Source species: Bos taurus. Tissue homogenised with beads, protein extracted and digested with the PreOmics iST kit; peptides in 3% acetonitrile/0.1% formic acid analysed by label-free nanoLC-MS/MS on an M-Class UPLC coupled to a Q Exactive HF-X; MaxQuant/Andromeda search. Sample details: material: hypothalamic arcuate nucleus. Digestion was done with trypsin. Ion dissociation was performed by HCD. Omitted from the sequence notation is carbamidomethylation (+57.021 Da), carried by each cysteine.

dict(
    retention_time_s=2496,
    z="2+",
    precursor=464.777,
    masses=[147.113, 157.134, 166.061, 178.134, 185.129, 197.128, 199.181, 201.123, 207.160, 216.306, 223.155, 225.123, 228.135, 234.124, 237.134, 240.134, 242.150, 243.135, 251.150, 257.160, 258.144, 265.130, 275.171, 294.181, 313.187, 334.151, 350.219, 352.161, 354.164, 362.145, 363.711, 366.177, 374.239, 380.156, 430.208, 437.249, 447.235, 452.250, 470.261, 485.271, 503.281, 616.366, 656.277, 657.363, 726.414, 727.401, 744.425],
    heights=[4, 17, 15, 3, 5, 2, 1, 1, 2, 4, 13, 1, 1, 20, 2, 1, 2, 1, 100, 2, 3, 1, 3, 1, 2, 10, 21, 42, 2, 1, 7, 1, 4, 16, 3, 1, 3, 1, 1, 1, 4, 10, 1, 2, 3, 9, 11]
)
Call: ALQLEVQK
Certainty: confident, 99%
Also possible: none
Modifications: none | Elemental formula: C41H73N11O13 | Matched intensity: 24% | Backbone bonds with an ion: 6 of 7 | From protein: Kinectin 1 (KTN1, A0AAA9SFW6) | Protein's organism: Bos taurus | Precursor neutral mass: 927.539 Da
Peak annotations: y1 (147.113), y2 (275.171), y3 (374.239), y4 (503.281), y5 (616.366), y6 (744.425), b2 (185.129), b3 (313.187), y2-18 (257.160), y2-17 (258.144), y4-18 (485.271), y6-18 (726.414), y6-17 (727.401), y6-18^2 (363.711), a2 (157.134), int QLEV (470.261)